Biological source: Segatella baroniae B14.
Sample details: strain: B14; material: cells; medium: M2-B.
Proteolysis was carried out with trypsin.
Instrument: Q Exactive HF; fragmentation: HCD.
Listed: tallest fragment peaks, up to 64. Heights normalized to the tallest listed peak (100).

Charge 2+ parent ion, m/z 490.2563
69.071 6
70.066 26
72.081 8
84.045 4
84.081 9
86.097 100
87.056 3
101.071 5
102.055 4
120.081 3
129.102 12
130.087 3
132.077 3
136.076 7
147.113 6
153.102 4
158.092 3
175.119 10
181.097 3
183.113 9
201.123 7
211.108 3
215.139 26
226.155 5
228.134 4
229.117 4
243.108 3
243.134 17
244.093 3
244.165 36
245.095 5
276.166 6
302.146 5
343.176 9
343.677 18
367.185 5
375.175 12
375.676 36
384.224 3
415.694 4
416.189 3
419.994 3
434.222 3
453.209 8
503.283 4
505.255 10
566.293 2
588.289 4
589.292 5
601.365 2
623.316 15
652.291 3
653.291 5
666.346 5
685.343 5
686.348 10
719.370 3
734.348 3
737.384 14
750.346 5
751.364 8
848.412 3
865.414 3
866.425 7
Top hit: IEAYTGTPK [secure]
PTMs: none
Monoisotopic mass: 978.5022 Da
Mass error: -4.2 ppm
Matched intensity: 52%
Bonds covered: 6 of 8
Source protein: Outer membrane protein (PBR_0330, D8DXY1)
Protein's organism: Segatella baroniae
Residues whose order the peaks leave open: T5-T7
Matched peaks: 147.113 y1, 244.165 y2, 503.283 y5, 666.346 y6, 737.384 y7, 866.425 y8, 243.134 b2, 129.102 y1-H2O, 130.087 y1-NH3, 226.155 y2-H2O, 384.224 y4-H2O, 719.370 y7-H2O, 848.412 y8-H2O, 215.139 a2, 70.066 imm P, 84.045 imm E-H2O, 84.081 imm K-NH3, 86.097 imm L/I, 102.055 imm E, 136.076 imm Y